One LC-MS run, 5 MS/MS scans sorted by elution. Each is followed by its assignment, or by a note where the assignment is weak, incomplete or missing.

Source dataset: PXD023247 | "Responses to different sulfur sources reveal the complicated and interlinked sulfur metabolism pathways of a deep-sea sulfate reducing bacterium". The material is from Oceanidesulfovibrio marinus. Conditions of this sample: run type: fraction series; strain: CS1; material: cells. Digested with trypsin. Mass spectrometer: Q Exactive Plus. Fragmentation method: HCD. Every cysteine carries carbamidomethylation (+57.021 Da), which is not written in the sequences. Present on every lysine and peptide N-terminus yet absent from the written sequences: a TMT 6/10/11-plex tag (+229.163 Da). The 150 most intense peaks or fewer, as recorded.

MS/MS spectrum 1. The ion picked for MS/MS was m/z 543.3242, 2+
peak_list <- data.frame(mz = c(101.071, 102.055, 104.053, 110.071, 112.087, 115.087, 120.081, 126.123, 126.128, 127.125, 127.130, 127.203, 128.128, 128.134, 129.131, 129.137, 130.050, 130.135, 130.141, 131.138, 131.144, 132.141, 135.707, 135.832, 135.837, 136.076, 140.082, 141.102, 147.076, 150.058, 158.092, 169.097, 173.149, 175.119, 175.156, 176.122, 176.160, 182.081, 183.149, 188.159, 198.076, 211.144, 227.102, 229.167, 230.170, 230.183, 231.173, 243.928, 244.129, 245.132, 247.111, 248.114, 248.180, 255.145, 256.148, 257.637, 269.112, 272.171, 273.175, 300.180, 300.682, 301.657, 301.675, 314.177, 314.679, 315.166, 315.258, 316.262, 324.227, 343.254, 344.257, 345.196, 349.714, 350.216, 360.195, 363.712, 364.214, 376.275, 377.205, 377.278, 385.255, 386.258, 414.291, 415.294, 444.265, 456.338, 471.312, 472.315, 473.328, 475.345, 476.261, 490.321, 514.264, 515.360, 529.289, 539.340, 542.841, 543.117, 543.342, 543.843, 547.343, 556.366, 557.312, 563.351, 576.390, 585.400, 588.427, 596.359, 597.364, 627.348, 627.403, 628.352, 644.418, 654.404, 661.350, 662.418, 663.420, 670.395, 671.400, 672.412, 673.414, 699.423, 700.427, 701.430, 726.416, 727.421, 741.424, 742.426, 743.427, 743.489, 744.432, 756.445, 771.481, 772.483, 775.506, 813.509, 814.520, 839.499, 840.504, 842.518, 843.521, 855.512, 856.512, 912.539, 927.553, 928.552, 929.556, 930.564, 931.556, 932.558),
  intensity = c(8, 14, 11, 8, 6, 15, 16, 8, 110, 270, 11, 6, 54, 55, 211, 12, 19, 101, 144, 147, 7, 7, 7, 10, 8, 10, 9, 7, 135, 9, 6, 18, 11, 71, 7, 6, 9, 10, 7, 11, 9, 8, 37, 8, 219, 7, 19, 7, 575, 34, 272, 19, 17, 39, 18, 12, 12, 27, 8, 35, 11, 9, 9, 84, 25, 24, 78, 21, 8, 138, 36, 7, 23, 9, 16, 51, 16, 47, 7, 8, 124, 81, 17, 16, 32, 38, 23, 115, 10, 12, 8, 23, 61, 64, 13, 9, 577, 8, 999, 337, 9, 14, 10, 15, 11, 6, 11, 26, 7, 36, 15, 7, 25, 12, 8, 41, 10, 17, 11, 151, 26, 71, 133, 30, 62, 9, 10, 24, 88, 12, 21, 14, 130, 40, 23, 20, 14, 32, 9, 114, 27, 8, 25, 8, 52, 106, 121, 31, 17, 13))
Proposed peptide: NSLRNPR
Confidence: 50%
Measured neutral mass: 1084.634 Da
Peak annotations: 112.087 is R-NH3 immonium; 126.123 is tag reporter; 126.128 is tag reporter; 127.125 is tag reporter; 127.130 is tag reporter; 128.128 is tag reporter; 128.134 is tag reporter; 129.131 is tag reporter; 129.137 is tag reporter; 130.135 is tag reporter; 130.141 is tag reporter; 131.138 is tag reporter; 131.144 is tag reporter; 132.141 is tag reporter isotope; 158.092 is y1-NH3; 175.119 is y1; 176.122 is y1 isotope; 230.170 is cleaved tag; 231.173 is cleaved tag isotope; 255.145 is y2-NH3; 272.171 is y2; 273.175 is y2 isotope; 700.427 is b4; 701.430 is b4 isotope; 742.426 is y6

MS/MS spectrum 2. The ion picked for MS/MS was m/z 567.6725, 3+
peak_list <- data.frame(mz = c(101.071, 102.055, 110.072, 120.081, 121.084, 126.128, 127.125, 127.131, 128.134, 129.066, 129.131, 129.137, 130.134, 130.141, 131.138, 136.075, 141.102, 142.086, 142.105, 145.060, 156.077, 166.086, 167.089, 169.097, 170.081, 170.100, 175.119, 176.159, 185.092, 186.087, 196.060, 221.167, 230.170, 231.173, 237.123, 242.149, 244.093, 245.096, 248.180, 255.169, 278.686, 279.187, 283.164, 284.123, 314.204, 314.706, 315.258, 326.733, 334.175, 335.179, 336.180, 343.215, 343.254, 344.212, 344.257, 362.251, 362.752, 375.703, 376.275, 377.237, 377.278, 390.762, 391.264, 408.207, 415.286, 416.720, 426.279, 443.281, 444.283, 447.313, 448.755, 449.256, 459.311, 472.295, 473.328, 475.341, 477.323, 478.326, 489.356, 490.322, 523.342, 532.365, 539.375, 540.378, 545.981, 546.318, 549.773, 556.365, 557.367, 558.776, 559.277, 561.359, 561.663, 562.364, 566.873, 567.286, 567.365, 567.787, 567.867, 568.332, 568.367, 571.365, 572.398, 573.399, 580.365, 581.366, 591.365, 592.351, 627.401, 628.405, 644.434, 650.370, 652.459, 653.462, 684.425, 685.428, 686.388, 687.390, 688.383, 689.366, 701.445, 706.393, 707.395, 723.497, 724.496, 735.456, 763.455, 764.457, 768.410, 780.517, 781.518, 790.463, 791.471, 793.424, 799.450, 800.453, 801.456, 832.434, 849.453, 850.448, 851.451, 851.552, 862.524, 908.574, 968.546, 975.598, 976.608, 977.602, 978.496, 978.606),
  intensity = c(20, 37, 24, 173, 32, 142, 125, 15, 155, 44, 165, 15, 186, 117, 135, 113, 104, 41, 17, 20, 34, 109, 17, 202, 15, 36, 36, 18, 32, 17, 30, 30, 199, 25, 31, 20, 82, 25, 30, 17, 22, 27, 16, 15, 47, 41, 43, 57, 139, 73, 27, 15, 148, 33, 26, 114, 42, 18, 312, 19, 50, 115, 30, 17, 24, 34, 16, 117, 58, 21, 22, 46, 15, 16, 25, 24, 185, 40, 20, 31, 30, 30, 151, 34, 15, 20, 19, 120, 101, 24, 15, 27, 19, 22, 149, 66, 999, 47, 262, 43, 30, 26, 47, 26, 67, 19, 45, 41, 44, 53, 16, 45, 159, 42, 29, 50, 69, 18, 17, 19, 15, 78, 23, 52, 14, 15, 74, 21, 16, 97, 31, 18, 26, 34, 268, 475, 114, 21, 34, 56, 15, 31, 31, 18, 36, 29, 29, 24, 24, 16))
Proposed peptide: none found
Measured neutral mass: 1699.996 Da

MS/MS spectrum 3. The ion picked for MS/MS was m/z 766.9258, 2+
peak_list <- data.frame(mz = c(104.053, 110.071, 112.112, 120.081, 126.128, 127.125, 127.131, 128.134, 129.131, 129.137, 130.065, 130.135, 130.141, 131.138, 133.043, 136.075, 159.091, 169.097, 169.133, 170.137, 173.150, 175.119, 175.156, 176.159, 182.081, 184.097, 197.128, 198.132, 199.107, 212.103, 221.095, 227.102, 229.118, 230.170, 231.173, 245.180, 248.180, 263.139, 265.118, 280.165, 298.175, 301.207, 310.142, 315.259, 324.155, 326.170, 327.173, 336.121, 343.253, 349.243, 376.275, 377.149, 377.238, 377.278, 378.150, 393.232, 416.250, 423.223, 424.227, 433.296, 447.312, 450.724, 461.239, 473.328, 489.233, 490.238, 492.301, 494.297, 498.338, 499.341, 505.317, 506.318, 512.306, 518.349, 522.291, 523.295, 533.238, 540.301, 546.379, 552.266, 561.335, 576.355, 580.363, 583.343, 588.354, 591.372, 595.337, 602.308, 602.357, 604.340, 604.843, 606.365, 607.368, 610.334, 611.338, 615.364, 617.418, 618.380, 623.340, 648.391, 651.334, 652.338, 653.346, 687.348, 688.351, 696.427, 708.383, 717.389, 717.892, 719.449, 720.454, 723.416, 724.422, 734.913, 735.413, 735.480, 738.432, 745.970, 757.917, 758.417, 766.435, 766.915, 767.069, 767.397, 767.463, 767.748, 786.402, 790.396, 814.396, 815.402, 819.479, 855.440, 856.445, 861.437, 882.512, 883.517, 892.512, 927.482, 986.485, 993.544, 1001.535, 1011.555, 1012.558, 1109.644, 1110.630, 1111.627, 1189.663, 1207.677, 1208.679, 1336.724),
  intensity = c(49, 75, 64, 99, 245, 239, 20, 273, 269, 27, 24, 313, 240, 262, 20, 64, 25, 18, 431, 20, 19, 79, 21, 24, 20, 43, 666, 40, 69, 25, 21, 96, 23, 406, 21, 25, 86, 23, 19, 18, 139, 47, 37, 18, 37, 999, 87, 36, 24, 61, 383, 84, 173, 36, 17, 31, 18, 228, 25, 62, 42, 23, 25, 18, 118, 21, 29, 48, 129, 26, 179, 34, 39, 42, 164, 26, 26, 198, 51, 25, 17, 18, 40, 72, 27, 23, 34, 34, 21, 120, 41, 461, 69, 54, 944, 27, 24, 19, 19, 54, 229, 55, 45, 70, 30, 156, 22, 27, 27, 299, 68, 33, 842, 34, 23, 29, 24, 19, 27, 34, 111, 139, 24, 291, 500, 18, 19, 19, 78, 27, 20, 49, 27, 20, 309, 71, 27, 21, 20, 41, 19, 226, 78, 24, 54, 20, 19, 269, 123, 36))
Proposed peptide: none found
Measured neutral mass: 1531.837 Da

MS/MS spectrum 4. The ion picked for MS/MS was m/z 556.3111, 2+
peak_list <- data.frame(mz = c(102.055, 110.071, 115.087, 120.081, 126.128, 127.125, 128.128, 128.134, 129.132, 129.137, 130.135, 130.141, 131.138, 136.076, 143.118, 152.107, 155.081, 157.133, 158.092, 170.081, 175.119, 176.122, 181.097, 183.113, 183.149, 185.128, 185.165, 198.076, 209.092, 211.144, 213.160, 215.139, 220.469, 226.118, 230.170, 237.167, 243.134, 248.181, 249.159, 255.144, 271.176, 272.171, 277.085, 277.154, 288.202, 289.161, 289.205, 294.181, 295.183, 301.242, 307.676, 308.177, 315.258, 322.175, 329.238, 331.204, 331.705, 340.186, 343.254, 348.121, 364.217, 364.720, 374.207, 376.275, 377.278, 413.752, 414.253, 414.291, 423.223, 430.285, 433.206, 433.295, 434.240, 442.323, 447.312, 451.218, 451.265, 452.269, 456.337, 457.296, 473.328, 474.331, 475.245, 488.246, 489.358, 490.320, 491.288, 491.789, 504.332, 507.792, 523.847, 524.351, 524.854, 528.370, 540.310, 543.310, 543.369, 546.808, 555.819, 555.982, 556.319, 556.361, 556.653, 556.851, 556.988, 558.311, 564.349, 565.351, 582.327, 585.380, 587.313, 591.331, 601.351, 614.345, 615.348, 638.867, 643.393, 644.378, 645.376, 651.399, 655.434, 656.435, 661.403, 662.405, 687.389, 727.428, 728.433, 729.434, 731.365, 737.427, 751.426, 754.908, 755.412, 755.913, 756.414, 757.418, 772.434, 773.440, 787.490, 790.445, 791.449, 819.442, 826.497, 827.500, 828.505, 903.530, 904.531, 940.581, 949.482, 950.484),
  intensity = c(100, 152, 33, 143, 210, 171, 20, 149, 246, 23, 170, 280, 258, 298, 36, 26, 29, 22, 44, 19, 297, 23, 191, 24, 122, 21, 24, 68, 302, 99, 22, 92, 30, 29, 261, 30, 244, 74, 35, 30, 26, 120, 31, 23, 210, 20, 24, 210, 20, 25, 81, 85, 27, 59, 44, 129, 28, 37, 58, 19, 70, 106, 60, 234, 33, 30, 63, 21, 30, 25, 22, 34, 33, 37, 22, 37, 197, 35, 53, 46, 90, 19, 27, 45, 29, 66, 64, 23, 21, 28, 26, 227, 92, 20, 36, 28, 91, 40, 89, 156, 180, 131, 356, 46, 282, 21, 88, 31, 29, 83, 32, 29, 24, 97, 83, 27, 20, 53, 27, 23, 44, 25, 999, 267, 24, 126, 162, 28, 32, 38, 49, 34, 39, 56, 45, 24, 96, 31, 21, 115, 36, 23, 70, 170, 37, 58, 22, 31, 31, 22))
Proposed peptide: no confident match
Measured neutral mass: 1110.608 Da

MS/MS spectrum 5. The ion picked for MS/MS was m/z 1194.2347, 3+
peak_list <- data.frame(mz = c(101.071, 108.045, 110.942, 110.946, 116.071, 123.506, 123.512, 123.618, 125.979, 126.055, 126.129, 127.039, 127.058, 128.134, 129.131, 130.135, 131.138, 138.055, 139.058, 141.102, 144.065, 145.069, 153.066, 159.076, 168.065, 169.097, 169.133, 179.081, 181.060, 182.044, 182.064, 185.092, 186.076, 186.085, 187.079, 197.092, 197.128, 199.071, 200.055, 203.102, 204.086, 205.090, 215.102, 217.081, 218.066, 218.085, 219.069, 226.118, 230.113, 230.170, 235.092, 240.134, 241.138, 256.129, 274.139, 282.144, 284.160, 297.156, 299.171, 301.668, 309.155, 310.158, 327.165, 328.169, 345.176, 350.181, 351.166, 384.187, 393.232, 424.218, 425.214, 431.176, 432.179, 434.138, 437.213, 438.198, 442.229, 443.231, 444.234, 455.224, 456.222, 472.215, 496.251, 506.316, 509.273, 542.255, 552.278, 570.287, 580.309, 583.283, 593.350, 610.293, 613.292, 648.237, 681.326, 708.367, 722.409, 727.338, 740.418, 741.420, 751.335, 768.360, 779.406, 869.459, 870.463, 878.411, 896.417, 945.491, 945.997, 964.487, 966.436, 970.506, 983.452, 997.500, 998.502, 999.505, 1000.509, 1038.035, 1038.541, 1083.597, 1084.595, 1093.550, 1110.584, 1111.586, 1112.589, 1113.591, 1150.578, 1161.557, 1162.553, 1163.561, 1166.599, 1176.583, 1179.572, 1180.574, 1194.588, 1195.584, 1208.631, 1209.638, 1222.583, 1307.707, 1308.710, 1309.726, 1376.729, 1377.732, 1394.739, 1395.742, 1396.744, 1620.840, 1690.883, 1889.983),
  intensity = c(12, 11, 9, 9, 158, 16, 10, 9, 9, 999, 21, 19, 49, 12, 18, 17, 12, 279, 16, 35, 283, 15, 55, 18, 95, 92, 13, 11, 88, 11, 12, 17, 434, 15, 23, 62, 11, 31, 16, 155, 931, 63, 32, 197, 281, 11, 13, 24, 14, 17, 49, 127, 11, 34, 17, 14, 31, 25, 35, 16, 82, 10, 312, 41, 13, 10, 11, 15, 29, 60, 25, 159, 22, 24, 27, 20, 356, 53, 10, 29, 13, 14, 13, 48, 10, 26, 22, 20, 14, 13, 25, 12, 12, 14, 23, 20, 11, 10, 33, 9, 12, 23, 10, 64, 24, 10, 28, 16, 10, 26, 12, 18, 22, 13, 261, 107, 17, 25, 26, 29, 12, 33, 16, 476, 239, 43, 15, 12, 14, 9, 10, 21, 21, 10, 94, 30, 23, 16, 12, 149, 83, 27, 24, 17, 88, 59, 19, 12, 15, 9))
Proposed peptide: unidentified
Measured neutral mass: 3579.682 Da